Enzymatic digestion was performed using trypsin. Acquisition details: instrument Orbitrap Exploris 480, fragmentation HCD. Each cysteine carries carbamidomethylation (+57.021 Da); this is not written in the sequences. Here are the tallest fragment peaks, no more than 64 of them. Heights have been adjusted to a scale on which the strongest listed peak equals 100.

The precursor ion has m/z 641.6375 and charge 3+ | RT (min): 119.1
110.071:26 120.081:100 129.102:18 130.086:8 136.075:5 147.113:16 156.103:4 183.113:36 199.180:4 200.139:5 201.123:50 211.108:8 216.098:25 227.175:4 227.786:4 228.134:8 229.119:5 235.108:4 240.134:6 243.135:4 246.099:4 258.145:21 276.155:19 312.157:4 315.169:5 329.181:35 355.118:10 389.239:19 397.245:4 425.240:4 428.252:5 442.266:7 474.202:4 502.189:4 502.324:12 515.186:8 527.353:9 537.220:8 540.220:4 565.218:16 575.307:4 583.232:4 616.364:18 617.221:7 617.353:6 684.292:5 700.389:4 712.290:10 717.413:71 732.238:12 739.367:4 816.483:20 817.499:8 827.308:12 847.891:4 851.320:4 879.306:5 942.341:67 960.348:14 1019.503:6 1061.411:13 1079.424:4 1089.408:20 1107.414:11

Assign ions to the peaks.
110.07 = imm(H); 120.08 = imm(F); 129.10 = y1-H2O+; 130.09 = y1-NH3+; 147.11 = y1+; 199.18 = internal LI-CO; 200.14 = internal NL-CO; 201.12 = a2+; 211.11 = b2-H2O+; 216.10 = internal TN; 227.18 = internal LI; 228.13 = internal NL; 229.12 = b2+; 243.14 = internal IE; 258.15 = a3+; 276.16 = y2+; 315.17 = internal VTN; 329.18 = internal TNL; 355.12 = internal GCH; 389.24 = y3+; 428.25 = internal VTNL; 442.27 = internal TNLI; 502.19 = internal GCHF; 502.32 = y4+; 515.19 = internal HFDD; 565.22 = b5-H2O+; 583.23 = b5+; 616.36 = y5+; 700.39 = y6-NH3+; 712.29 = b6-H2O+; 717.41 = y6+; 739.37 = y12++; 816.48 = y7+; 827.31 = b7-H2O+; 847.89 = y14++; 942.34 = b8-H2O+; 960.35 = b8+; 1079.42 = a9+; 1089.41 = b9-H2O+; 1107.41 = b9+

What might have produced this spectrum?
EVGCHFDDFVTNLIEK
ID confidence: 0.99
Next best: none

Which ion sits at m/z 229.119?
Assignment for m/z 229.119: b2+, i.e. the first 2 residues (EV), charge 1+.